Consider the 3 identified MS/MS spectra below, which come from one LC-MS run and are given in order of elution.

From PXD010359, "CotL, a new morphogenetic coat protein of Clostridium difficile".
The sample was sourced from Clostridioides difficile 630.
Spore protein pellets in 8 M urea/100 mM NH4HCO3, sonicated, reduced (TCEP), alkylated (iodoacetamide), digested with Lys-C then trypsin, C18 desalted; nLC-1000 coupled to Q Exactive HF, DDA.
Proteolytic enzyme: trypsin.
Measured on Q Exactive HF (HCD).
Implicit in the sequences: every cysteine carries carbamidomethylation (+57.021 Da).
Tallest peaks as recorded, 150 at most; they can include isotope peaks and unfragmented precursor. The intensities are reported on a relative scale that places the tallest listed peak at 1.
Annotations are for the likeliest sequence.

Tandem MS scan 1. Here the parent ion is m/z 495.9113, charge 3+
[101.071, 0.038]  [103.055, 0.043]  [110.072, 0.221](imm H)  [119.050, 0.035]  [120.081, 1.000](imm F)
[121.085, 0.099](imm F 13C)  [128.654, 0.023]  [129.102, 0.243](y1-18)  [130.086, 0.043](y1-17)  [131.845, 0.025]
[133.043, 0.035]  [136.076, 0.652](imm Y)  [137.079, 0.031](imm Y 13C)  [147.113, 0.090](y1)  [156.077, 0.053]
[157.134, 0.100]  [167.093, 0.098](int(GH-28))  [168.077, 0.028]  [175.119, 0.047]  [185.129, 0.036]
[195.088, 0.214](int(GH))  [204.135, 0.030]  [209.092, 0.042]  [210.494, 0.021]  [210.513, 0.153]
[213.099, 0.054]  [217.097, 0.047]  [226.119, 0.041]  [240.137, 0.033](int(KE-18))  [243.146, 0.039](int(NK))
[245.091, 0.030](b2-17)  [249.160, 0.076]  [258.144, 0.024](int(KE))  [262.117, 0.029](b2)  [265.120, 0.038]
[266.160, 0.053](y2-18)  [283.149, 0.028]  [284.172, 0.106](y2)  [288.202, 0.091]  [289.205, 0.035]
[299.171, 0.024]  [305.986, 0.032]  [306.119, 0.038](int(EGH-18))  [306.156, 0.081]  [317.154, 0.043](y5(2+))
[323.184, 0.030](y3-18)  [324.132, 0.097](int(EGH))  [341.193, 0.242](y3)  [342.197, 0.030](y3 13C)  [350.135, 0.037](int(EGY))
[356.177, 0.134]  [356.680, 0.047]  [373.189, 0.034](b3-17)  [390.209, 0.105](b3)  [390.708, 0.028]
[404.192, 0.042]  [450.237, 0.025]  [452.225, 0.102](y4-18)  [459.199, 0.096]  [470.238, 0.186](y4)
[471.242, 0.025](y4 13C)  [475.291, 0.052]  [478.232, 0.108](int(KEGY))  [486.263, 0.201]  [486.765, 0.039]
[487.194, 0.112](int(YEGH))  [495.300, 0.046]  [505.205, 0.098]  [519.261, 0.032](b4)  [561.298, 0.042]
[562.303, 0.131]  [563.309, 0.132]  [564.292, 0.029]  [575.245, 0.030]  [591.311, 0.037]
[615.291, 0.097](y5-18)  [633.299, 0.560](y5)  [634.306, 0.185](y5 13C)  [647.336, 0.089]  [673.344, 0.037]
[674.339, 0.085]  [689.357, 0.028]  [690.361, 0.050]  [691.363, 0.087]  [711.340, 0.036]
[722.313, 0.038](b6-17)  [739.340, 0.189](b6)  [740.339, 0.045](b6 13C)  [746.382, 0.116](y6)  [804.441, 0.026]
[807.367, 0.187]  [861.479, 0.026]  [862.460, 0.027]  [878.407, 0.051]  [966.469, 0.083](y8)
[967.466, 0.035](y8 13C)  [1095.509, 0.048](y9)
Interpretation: FNKEGYIYEGHK picked at isotope +1
How sure: high, 99%
Modifications: none
Formula: C69H97N17O20
Protein's organism: Clostridioides difficile

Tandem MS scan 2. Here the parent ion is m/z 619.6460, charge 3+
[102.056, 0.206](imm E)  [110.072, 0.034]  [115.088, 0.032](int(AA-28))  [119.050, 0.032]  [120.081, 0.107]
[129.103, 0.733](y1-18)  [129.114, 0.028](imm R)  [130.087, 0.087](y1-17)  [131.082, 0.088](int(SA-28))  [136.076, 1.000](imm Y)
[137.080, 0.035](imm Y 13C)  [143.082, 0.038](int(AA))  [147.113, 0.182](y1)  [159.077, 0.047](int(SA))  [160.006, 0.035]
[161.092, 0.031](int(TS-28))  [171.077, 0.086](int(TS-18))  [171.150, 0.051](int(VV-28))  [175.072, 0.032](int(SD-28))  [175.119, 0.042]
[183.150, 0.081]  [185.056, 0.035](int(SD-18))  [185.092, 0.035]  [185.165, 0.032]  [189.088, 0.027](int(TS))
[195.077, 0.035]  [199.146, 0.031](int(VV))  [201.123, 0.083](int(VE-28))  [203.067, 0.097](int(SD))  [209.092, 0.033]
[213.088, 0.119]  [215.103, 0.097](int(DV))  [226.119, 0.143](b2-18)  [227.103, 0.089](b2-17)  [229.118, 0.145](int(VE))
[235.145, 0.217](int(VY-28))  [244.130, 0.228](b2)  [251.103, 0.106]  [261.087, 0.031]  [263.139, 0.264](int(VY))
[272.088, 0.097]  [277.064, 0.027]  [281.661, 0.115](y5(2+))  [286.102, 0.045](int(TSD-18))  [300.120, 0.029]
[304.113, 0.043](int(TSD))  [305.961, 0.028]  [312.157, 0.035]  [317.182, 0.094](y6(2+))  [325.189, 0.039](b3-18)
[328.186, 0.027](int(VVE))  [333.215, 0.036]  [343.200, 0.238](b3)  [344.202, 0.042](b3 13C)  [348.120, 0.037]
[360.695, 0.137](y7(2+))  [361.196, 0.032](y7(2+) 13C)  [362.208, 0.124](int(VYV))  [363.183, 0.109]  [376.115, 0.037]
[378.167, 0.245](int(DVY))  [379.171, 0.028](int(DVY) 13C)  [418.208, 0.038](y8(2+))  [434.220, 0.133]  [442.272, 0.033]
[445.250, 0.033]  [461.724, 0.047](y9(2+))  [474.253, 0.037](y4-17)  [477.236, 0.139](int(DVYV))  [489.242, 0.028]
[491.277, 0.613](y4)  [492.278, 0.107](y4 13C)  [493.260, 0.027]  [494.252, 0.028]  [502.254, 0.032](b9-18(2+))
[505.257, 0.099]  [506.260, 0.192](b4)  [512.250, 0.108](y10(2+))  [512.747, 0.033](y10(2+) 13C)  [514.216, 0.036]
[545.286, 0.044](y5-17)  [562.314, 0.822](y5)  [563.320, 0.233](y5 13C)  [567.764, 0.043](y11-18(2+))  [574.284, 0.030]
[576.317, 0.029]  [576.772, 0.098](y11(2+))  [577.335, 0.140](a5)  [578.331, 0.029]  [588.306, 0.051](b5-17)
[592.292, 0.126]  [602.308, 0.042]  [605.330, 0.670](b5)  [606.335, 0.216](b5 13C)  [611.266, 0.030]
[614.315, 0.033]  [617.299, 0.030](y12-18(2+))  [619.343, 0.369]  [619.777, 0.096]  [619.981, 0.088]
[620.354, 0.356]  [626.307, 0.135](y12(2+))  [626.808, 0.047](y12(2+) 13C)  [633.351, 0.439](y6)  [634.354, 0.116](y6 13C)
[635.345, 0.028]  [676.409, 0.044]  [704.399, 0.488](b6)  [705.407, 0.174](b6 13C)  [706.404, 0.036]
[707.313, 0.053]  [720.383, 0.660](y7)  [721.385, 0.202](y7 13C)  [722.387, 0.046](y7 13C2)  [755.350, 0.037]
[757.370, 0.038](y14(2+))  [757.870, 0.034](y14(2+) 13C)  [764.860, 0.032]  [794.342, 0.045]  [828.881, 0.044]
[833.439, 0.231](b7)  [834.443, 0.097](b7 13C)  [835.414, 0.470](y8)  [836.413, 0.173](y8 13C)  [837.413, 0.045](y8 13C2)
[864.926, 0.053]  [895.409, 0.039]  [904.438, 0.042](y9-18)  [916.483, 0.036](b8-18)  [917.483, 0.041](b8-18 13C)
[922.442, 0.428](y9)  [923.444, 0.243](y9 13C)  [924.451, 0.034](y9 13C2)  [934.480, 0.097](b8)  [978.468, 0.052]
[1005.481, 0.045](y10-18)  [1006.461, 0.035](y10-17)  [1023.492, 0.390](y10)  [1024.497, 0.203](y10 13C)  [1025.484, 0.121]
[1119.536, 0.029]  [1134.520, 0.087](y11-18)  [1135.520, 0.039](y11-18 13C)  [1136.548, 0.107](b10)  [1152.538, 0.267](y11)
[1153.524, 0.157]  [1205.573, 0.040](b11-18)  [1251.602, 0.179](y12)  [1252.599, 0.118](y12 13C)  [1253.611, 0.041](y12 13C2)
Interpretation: KDVYVVETSDSAAGMRK picked at isotope +1
How sure: high, 99%
Modifications: none
Formula: C78H130N22O28S
Protein's organism: Clostridioides difficile

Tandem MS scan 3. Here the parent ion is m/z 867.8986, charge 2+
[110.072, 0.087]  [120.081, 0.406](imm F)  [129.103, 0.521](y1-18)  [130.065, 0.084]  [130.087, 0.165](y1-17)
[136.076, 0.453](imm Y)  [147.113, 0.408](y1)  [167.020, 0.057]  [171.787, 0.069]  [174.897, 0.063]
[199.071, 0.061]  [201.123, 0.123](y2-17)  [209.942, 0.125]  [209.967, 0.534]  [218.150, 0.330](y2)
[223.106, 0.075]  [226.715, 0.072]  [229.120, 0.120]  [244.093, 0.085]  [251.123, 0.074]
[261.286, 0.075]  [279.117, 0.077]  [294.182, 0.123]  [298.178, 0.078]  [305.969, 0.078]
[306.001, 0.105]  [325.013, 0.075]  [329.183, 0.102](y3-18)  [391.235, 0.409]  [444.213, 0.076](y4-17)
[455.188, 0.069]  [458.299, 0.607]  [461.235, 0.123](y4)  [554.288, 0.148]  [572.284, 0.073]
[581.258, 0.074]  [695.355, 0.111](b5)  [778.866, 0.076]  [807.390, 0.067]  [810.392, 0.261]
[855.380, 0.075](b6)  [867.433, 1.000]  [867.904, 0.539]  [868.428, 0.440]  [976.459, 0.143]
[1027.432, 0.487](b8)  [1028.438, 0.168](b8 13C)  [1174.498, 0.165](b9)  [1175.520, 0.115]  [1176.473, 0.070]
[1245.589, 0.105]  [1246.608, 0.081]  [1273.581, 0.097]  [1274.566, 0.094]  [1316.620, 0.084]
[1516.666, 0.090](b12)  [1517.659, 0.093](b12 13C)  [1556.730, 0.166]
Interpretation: DRFYICGDFVNEAK picked at isotope +1
How sure: high, 99%
Modifications: only the fixed ones
Formula: C77H112N20O24S
Protein's organism: Clostridioides difficile